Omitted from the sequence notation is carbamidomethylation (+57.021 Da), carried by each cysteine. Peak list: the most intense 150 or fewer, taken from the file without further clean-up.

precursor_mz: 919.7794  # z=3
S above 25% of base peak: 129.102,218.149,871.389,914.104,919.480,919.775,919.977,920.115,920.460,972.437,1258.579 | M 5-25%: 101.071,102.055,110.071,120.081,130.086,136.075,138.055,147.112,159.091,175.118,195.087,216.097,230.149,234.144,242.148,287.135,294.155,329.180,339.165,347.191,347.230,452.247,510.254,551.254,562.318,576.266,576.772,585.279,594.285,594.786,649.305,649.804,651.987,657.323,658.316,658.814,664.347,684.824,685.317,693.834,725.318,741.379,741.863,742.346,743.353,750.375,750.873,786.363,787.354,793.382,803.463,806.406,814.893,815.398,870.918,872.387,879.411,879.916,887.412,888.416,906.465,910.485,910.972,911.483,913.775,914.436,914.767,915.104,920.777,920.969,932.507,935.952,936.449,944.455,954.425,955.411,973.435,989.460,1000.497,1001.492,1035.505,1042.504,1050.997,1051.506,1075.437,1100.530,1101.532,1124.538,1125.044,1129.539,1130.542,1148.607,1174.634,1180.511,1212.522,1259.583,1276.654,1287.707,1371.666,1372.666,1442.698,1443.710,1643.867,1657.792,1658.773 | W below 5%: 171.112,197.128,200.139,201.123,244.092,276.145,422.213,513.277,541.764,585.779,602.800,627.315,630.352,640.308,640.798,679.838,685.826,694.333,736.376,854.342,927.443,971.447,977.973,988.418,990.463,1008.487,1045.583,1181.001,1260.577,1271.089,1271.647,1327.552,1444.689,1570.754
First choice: QLRDNDETKSQALEELTEFYEAK
Match probability: 98%
PTMs: none; Elemental formula: C118H185N31O45; Error: +0.8 ppm; Matched intensity: 61%; Bond coverage: 20 of 22; Taxon: Homo sapiens; Stretches of unproven order: Q1-L2, R3-D4
Assigned peaks: 101.071 a1 | 102.055 E immonium | 120.081 F immonium | 129.102 y1-H2O | 130.086 y1-NH3 | 136.075 Y immonium | 147.112 y1 | 200.139 y2-H2O | 201.123 y2-NH3 | 216.097 internal SQ | 218.149 y2 | 230.149 internal TK | 242.148 b2 | 287.135 internal SQA | 329.180 y3-H2O | 347.191 y3 | 510.254 y4 | 513.277 b4 | 541.764 b9-H2O^2 | 585.279 b10-H2O^2 | 585.779 b10-H2O^2 isotope | 594.285 b10^2 | 594.786 b10^2 isotope | 627.315 b5 | 649.305 b11-H2O^2 | 649.804 b11-H2O^2 isotope | 657.323 y5 | 658.316 b11^2 | 658.814 b11^2 isotope | 684.824 b12-H2O^2 | 693.834 b12^2 | 694.333 b12^2 isotope | 725.318 b6-NH3 | 741.863 b13-NH3^2 | 742.346 b6 | 743.353 b6 isotope | 750.375 b13^2 | 750.873 b13^2 isotope | 786.363 y6 | 814.893 b14^2 | 815.398 b14^2 isotope | 871.389 b7 | 872.387 b7 isotope | 879.411 b15^2 | 879.916 b15^2 isotope | 887.412 y7 | 888.416 y7 isotope | 913.775 precursor-H2O^3 | 914.104 precursor-H2O^3 isotope | 914.436 precursor-H2O^3 2nd isotope | 914.767 precursor-H2O^3 3rd isotope | 919.775 precursor^3 | 920.115 precursor^3 isotope | 927.443 b16-NH3^2 | 935.952 b16^2 | 936.449 b16^2 isotope | 954.425 b8-H2O | 955.411 b8-NH3 | 972.437 b8 | 973.435 b8 isotope | 1000.497 y8 | 1001.492 y8 isotope | 1008.487 y17^2 | 1050.997 b18^2 | 1051.506 b18^2 isotope | 1100.530 b9 | 1101.532 b9 isotope | 1124.538 b19^2 | 1125.044 b19^2 isotope | 1129.539 y9 | 1130.542 y9 isotope | 1258.579 y10 | 1259.583 y10 isotope | 1260.577 y10 2nd isotope | 1371.666 y11 | 1372.666 y11 isotope | 1442.698 y12 | 1443.710 y12 isotope | 1570.754 y13 | 1657.792 y14

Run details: Taxonomy: Homo sapiens. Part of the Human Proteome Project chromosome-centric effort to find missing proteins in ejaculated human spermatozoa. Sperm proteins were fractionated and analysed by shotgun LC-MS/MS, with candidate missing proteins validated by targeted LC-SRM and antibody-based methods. The sample: material: ejaculated spermatozoa. The digesting enzyme was trypsin. Note that fragmentation was by HCD.